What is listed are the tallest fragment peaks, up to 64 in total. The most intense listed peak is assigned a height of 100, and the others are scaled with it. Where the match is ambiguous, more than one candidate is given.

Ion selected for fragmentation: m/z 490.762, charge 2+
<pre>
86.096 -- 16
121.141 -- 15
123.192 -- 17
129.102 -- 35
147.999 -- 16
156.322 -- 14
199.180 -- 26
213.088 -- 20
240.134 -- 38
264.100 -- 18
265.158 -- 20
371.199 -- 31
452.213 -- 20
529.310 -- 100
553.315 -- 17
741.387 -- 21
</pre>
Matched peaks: 86.096 -> immonium L/I, 213.088 -> internal-PD, 240.134 -> b2, 265.158 -> y5++, 371.199 -> y7++, 452.213 -> b4, 529.310 -> y5, 741.387 -> y7
Top candidate: (pyro)-QKPDPSLGR
Estimated confidence: 90%
PTMs: cyclisation to pyroglutamate on the N-terminus; Matched intensity: 63%; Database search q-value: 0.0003; Precursor neutral mass: 979.509 Da

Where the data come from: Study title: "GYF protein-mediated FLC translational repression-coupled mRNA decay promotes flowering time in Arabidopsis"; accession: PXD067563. Species: Arabidopsis thaliana. Conditions of this sample: material: seedlings; time: 1 week old; genotype: gyf-1 complemented with pGYF1-GYF1-GFP; treatment: GFP-Trap pull-down; extract: GFP-Trap immunoprecipitate, on-bead digest. Digestion of the proteins employed trypsin. Spectra from Orbitrap Eclipse, fragmentation method HCD.